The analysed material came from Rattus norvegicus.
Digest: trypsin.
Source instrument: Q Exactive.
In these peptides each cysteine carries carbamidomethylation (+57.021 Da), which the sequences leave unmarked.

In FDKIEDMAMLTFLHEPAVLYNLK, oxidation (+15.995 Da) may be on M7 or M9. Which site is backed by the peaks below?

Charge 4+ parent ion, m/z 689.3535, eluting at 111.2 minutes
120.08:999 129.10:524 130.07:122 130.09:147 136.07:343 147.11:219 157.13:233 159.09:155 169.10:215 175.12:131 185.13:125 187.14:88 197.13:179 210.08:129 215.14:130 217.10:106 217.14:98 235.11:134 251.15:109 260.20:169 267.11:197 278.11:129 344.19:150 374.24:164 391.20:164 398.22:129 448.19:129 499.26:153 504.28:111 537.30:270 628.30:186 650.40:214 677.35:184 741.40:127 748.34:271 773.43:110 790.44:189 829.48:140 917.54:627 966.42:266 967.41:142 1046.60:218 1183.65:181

The peptide is FDKIEDM(+15.99)AMLTFLHEPAVLYNLK, with the modification on M7. Putting the modification on M7 matches b7++ at 448.19 and b8 at 966.42; putting it on M9 does not.

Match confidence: 90%
Other candidates: FDKIEDMAM(+15.99)LTFLHEPAVLYNLK (confidence 10%)
Fragment assignments, assuming the first:
147.11,y1
260.20,y2
374.24,y3
537.30,y4
650.40,y5
917.54,y8
1046.60,y9
1183.65,y10
829.48,y14++
391.20,b3
504.28,b4
748.34,b6
448.19,b7++
966.42,b8
129.10,y1-H2O
130.09,y1-NH3
235.11,a2
169.10,PA internal
187.14,LT-CO internal
197.13,LT-H2O internal
215.14,LT internal
251.15,LH internal
267.11,HE internal
278.11,YN internal
398.22,FLH internal
120.08,F immonium
136.07,Y immonium